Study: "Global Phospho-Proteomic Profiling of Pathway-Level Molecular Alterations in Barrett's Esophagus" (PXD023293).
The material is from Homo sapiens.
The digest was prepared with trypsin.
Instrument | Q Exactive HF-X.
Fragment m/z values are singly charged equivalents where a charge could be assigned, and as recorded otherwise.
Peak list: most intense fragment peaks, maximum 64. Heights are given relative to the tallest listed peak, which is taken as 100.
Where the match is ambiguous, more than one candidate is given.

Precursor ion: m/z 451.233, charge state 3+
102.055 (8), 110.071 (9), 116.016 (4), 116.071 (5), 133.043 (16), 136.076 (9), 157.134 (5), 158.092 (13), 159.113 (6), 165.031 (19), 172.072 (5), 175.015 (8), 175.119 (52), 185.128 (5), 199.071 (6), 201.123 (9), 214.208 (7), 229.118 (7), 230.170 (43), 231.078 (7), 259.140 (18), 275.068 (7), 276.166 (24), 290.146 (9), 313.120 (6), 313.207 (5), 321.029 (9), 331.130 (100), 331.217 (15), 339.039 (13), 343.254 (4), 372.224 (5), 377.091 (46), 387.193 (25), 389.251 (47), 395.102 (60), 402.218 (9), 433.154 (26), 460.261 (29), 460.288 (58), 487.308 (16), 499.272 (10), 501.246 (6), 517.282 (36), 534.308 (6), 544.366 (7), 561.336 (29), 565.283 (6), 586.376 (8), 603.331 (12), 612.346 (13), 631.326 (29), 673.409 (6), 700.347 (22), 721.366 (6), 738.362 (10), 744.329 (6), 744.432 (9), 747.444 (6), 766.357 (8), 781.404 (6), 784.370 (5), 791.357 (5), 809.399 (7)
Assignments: 102.055 (Imm-E); 133.043 (Imm-C(cam)); 158.092 (y1-NH3+); 175.119 (y1+); 230.170 (whole tag); 259.140 (y2-NH3+); 276.166 (y2+); 331.217 (b1+); 372.224 (y3-NH3+); 389.251 (y3+); 460.261 (b2+); 460.288 (y4+); 499.272 (b3-H2O+); 517.282 (b3+); 561.336 (y5+); 603.331 (a4+); 631.326 (b4+); 721.366 (y6+); 791.357 (b5+)
Interpretation: [TMT6plex]-TEGNC[Carbamidomethyl]TALTR
Estimated confidence: 99%
Explained intensity: 44%; Bond coverage: 9 of 9; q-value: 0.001; Observed mass: 1350.677 Da